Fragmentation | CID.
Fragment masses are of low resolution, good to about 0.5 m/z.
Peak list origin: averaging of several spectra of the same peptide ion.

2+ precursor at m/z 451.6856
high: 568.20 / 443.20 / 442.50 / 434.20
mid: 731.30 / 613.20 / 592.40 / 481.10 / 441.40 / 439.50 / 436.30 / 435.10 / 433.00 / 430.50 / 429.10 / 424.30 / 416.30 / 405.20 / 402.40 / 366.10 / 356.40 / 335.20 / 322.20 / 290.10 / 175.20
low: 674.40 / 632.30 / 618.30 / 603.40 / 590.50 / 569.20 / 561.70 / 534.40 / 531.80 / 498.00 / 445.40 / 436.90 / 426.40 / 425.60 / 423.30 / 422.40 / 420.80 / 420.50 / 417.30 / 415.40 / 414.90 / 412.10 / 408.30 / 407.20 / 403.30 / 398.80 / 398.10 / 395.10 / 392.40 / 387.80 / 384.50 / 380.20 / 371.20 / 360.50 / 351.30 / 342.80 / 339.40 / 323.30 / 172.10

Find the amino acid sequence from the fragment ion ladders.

Taking the precursor at m/z 451.6856 with its charge of 2+, we get a neutral mass of 901.357 Da.

y ladder, starting at 19.018 for water plus a proton, read from the C-terminus:
y1 175.20: +156.18 = R
y2 290.10: +114.90 = D
y3 405.20: +115.10 = D
y4 568.20: +163.00 = Y
y5 731.30: +163.10 = Y
Gap from the last y ion to MH+: 171.06 = a gap consistent with G + N

b series, N-terminal end first, starting from the mass of a proton (1.007):
b2 172.10: +171.09 = a gap consistent with G + N
b3 335.20: +163.10 = Y
b5 613.20: +278.00 = a gap consistent with D + Y, or F + M, or M + M(+15.99)
Remainder from the last b ion to MH+ minus water: 271.15 = a gap consistent with D + R

From these steps alone: [gap 171.09]YYDDR.

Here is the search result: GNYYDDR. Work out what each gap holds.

GN accounts for the 171.09 gap (calc. 171.064).
The whole peptide comes to 901.357 Da, against 901.357 measured.

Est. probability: 0.99
Fragment annotation:
- b2, 172.10
- y1, 175.20
- y2, 290.10
- b3, 335.20
- y3, 405.20
- prec-18^2+, 442.50
- b4-17, 481.10
- y4, 568.20
- y4 isotope, 569.20
- b5, 613.20
- y5, 731.30